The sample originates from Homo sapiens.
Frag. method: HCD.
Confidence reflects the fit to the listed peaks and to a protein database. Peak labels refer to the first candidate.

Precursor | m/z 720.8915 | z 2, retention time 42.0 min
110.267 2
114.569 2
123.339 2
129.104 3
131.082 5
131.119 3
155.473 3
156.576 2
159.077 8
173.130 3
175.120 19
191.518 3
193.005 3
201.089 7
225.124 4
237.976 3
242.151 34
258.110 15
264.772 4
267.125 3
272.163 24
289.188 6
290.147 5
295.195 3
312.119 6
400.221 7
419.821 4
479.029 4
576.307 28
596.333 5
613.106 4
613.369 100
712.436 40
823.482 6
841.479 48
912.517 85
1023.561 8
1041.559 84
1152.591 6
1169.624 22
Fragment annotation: 175.120 [y1] | 290.147 [y2] | 613.369 [y5] | 712.436 [y6] | 841.479 [y7] | 912.517 [y8] | 1041.559 [y9] | 1169.624 [y10] | 159.077 [b2] | 272.163 [b3] | 400.221 [b4] | 1152.591 [y10-NH3] | 576.307 [y10-H2O++] | 131.082 [a2] | 201.089 [internal EA] | 242.151 [internal LQ] | 258.110 [internal QE]
Matches:
1. SALQEAEVPIIDR (confidence 0.99)
Elemental formula: C62H105N17O22 | Theoretical neutral mass: 1439.7620 Da | Error: +4.5 ppm | Share of listed intensity explained: 86% | Cleavages seen: 9 of 12 | Source protein: Serine protease 48 (PRSS48, Q7RTY5) | Observed mass: 1439.768 Da